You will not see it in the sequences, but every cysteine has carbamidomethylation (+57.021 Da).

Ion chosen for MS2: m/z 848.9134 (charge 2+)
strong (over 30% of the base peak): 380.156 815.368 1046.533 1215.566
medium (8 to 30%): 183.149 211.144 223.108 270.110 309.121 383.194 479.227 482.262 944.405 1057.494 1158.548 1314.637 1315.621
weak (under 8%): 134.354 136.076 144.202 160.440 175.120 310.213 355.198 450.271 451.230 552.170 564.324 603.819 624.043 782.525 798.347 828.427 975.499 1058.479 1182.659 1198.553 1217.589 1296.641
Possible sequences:
1) GDPLVGTIEPSMHMGR (confidence 99%)
Modified residues: none
Chemical formula: C71H117N21O23S2
Calculated monoisotopic mass: 1695.8073 Da
Error: +2.9 ppm
Bonds covered: 8 of 15
Protein match: Exocyst complex component 2 (LOC113492860, A0A7E5VDK1)
Observed mass: 1695.812 Da
Stretches of unproven order: G1-P3, P10-G15
Peak labels: 175.120: y1, 183.149: PL-CO internal, 211.144: PL internal, 270.110: b3, 310.213: PLV internal, 355.198: a4, 383.194: b4, 482.262: b5, 798.347: y7-NH3, 815.368: y7, 944.405: y8, 1057.494: y9, 1158.548: y10, 1215.566: y11, 1314.637: y12

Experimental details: Organisms in this study: Spodoptera frugiperda and Trichoplusia ni. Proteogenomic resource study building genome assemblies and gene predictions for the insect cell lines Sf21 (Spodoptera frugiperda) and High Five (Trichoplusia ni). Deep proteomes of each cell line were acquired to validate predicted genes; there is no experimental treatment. Sample conditions: strain: High Five; material: cells; extract: tryptic peptides, high pH reversed-phase prefractionated; method: MaxQuant Andromeda peak list, HCD FTMS. The enzyme used for digestion was trypsin. Peaks come from MaxQuant's processed lists, in which most multiply charged fragments are given as 1+.